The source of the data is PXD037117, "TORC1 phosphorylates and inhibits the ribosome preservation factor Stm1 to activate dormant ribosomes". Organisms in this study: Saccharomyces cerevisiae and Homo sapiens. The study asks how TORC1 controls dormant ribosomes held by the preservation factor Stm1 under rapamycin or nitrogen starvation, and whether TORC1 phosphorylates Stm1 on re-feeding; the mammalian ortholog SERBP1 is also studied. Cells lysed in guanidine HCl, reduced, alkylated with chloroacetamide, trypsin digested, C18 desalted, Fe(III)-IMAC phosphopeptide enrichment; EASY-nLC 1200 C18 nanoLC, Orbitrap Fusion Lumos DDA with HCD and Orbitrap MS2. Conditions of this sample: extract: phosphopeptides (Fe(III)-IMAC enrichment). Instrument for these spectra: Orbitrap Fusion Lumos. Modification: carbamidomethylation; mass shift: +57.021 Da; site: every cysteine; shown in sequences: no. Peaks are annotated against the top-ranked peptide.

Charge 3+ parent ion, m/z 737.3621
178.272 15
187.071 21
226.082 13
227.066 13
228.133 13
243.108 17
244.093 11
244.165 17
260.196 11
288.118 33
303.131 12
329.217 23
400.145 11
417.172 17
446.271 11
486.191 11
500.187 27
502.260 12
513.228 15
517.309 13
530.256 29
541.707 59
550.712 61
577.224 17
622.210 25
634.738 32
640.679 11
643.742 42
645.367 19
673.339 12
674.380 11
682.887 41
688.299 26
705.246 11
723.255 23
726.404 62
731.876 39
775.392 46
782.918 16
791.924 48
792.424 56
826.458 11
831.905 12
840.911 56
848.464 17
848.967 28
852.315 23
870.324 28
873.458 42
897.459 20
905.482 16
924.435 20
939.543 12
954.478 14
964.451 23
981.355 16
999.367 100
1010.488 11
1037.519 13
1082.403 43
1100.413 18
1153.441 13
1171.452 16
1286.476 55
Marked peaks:
y2: 260.196
y7: 924.435
y8: 1037.519
y12^2: 731.876
y13^2: 775.392
y14^2: 840.911
y15^2: 897.459
y16^2: 954.478
b3: 303.131
b4: 417.172
b5: 530.256
y3-98: 329.217
y7-98: 826.458
y8-98: 939.543
y12-98^2: 682.887
y13-98^2: 726.404
y14-98^2: 791.924
y14-18^2: 831.905
y15-98^2: 848.464
y16-98^2: 905.482
b4-17: 400.145
b5-17: 513.228
a5: 502.260
y14-98^2 isotope: 792.424
y15-98^2 isotope: 848.967
Likeliest peptide: SSQNLMSPTNLLTMHKS[+79.9663]LK, probable, 85% or SSQNLMSPTNLLT[+79.9663]MHKSLK, outside chance, 10%
The peaks do not settle the modification site.
Modifications: phosphorylation on S17; Theoretical neutral mass: 2209.0636 Da; Precursor mass error: +0.4 ppm; Explained intensity: 40%; Bonds covered: 8 of 18; Stretches of unproven order: S1-Q3, P8-L11, T13-S17, L18-K19